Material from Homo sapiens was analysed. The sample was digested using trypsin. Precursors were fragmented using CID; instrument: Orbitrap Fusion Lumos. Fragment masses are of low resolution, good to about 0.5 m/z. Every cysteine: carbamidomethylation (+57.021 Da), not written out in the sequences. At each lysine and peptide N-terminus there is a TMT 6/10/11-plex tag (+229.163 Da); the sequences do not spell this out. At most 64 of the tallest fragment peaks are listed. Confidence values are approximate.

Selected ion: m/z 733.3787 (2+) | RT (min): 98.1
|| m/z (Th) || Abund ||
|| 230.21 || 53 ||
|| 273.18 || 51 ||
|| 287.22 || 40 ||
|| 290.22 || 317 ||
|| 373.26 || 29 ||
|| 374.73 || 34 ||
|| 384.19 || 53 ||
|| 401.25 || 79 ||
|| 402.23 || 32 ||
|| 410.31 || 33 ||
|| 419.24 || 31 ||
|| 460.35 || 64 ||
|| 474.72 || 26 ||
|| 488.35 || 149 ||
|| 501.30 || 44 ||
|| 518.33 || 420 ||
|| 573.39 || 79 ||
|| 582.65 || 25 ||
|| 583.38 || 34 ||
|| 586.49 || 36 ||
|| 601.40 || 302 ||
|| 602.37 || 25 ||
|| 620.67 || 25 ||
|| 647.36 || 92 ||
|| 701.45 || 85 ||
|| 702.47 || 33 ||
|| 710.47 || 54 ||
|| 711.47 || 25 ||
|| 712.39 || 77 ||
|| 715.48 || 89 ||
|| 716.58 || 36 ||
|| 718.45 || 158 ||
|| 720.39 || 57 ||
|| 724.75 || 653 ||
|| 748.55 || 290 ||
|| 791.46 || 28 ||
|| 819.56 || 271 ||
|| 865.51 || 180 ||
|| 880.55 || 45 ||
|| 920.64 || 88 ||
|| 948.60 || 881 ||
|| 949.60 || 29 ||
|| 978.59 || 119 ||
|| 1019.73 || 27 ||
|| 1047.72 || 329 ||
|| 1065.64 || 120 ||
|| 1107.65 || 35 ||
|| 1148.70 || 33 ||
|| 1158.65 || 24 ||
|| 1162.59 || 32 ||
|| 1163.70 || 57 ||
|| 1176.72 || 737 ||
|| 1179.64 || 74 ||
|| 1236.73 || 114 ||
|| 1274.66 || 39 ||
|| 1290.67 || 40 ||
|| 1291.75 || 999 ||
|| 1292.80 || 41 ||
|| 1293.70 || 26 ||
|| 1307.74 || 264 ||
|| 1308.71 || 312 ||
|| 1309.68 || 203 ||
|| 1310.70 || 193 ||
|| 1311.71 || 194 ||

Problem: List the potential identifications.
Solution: GNSLFAEVEDR
Confidence: 0.99
Alternative assignments: none in contention

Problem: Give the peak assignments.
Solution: 273.18 -> y2-NH3, 287.22 -> b1, 290.22 -> y2, 373.26 -> a2, 384.19 -> b2-NH3, 419.24 -> y3, 460.35 -> a3, 488.35 -> b3, 501.30 -> y4-NH3, 518.33 -> y4, 573.39 -> a4, 583.38 -> b4-H2O, 601.40 -> b4, 602.37 -> b4 isotope, 647.36 -> y5, 701.45 -> y6-NH3, 702.47 -> y6-NH3 isotope, 718.45 -> y6, 724.75 -> precursor-H2O++, 748.55 -> b5, 819.56 -> b6, 865.51 -> y7, 920.64 -> a7, 948.60 -> b7, 949.60 -> b7 isotope, 978.59 -> y8, 1019.73 -> a8, 1047.72 -> b8, 1065.64 -> y9, 1148.70 -> a9, 1158.65 -> b9-H2O, 1162.59 -> y10-NH3, 1176.72 -> b9, 1179.64 -> y10, 1274.66 -> b10-NH3, 1291.75 -> b10, 1292.80 -> b10 isotope

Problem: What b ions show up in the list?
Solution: b1, b3, b4, b5, b6, b7, b8, b9 and b10.

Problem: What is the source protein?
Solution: Protein Spindly (SPDL1, Q96EA4), residues 254 to 264.

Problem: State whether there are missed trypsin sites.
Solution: No missed sites.

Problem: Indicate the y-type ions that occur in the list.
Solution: y2, y3, y4, y5, y6, y7, y8, y9 and y10.